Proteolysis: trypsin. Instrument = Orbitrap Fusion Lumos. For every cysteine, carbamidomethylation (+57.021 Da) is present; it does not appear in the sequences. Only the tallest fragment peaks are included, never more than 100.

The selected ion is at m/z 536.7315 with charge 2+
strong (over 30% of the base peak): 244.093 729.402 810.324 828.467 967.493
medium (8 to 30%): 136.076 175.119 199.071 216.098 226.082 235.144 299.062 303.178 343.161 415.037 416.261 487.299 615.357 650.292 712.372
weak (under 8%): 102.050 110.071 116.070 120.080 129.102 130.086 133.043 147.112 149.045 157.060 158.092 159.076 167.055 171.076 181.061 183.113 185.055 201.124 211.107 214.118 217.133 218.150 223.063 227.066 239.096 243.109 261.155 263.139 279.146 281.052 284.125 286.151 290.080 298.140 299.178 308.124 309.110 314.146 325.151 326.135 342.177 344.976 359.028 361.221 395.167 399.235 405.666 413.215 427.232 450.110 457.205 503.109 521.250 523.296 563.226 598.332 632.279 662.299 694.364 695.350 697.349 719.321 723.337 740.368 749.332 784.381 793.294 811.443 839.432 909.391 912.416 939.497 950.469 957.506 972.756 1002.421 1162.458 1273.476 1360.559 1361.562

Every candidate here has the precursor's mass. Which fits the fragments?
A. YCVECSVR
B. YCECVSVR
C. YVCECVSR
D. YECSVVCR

Answer: C (YVCECVSR).

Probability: 98%
What each peak is: y6 = 810.324; immonium Y = 136.076; a2 = 235.144; y1 = 175.119; y5 = 650.292; y7 = 909.391; y4 = 521.250; b2 = 263.139; immonium C(cam) = 133.043; y6 2+ = 405.666; y5-H2O = 632.279; b6-H2O = 793.294; y3 = 361.221; y1-NH3 = 158.092